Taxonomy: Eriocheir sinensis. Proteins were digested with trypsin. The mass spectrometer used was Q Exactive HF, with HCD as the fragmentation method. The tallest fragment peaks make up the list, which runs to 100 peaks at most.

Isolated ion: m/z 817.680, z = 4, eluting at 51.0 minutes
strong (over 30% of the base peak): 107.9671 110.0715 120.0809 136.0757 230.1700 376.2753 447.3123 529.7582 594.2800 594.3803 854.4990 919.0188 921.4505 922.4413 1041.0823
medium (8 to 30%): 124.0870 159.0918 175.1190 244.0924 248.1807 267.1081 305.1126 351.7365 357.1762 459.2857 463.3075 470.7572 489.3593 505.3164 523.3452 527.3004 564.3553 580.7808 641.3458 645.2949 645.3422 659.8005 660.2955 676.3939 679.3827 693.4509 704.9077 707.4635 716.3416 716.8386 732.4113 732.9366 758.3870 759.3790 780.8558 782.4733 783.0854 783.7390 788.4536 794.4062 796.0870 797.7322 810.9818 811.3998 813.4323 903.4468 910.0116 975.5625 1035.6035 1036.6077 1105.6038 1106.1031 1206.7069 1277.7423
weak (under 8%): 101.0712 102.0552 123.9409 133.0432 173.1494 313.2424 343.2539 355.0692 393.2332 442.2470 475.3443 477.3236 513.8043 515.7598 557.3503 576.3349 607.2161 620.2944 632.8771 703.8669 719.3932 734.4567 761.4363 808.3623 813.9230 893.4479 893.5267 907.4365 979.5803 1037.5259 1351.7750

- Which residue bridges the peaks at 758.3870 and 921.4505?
  Subtraction gives 163.0635, which matches the residue mass of tyrosine (Y) (163.0633).

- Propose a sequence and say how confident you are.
  [+229.1629]-EGNDLYHEMIESGVISLK[+229.1629]DDTSK[+229.1629] [very high, 99%]

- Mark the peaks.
  376.28 is y1; 463.31 is y2; 564.36 is y3; 679.38 is y4; 794.41 is y5; 576.33 is y6^2+; 632.88 is y7^2+; 1351.78 is y8; 676.39 is y8^2+; 732.94 is y9^2+; 782.47 is y10^2+; 810.98 is y11^2+; 854.50 is y12^2+; 919.02 is y13^2+; 975.56 is y14^2+; 1041.08 is y15^2+; 1105.60 is y16^2+; 783.09 is y17^3+; 758.39 is b5; 921.45 is b6; 529.76 is b7^2+; 594.28 is b8^2+; 659.80 is b9^2+; 716.34 is b10^2+; 780.86 is b11^2+; 910.01 is y13-H2O^2+; 903.45 is b6-H2O; 267.11 is HE internal; 102.06 is immonium E; 110.07 is immonium H; 136.08 is immonium Y; 230.17 is cleaved tag; 716.84 is b10^2+ 13C; 1106.10 is y16^2+ 13C

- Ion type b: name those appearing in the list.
  b5, b6, b7, b8, b9, b10 and b11.

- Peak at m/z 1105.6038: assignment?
  The peak at m/z 1105.6038 belongs to y16^2+, i.e. the last 16 residues (EMIESGVISLKDDTSK), charge 2+.